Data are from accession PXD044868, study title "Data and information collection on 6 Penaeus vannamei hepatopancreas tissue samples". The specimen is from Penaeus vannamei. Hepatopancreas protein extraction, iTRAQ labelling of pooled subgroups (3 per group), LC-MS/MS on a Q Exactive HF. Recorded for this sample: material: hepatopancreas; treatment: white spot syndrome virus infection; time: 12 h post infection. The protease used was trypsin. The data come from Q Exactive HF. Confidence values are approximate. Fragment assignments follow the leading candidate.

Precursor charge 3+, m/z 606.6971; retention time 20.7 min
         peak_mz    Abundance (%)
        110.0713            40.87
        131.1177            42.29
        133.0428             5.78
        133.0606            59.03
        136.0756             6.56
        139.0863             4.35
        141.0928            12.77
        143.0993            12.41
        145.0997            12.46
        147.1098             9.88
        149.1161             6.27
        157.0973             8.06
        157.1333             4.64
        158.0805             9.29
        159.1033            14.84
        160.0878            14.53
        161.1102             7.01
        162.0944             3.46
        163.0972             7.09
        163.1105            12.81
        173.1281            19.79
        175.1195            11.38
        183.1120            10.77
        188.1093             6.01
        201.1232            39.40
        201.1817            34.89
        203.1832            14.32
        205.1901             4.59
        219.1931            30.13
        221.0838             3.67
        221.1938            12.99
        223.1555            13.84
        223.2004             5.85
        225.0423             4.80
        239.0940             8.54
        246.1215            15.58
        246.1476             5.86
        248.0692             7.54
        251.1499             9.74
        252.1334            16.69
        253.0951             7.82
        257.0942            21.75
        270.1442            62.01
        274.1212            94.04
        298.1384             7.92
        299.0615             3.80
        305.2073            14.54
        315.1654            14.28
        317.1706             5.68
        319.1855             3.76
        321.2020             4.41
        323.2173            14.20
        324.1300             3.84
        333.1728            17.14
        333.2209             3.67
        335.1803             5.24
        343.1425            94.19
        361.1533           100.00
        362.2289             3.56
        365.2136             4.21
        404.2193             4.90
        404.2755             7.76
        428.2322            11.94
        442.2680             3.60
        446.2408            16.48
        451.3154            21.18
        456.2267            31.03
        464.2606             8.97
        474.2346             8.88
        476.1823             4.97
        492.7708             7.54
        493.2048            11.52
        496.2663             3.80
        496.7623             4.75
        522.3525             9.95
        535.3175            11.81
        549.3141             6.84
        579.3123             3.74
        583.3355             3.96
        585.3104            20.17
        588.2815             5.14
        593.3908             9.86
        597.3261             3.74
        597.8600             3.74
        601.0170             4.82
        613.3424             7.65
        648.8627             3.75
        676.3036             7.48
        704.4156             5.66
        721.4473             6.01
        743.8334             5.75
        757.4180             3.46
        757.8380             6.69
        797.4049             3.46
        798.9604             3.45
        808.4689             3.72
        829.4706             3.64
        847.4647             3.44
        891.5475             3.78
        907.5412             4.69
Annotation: {"451.3154": "y1", "522.3525": "y2", "593.3908": "y3", "721.4473": "y4", "891.5475": "y6", "251.1499": "b2", "464.2606": "b5++", "492.7708": "b6++", "549.3141": "b7++", "613.3424": "b8++", "648.8627": "b9++", "704.4156": "y4-NH3", "333.2209": "b3-H2O++", "223.1555": "a2", "601.0170": "precursor-NH3+++", "110.0713": "imm H"}
ID: HLK[iTRAQ8plex]EDGIQAAK[iTRAQ8plex] (75%)
Observed mass: 1817.069 Da